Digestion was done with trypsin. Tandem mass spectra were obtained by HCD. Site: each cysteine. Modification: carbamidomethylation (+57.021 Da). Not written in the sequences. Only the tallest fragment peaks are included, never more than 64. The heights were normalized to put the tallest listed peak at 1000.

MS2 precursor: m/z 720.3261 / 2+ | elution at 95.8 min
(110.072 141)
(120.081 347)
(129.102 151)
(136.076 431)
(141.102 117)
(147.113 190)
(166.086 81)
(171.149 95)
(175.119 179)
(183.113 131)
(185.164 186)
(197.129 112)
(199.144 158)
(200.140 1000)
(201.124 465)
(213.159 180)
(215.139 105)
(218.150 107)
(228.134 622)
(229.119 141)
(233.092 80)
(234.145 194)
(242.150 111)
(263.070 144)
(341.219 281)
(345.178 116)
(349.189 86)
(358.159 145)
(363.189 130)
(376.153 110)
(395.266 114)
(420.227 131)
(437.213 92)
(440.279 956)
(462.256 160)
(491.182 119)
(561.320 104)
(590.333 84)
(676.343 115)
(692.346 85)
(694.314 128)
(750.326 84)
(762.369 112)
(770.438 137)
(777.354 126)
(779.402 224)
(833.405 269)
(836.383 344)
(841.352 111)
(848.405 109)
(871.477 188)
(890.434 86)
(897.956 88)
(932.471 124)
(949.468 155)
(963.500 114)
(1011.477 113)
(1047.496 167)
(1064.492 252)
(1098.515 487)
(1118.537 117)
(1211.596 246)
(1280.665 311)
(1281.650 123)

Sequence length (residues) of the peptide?
The peptide is 12 residues long.

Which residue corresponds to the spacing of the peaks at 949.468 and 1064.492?
The residue mass of aspartate (D) is 115.027, which matches the gap of 115.024.

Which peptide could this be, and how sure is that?
#1 DLM(+15.99)DLCDVVESK - confident

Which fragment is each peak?
129.102 is y1-H2O, 147.113 is y1, 201.124 is a2, 229.119 is b2, 234.145 is y2, 345.178 is y3-H2O, 363.189 is y3, 376.153 is b3, 462.256 is y4, 491.182 is b4, 561.320 is y5, 836.383 is y7, 949.468 is y8, 1064.492 is y9
Probable second peptide in the scan: YSAADVACWGALR/2 at m/z 720.34, with 175.119 is y1, 762.369 is y6, 833.405 is y7, 932.471 is y8, 1118.537 is y10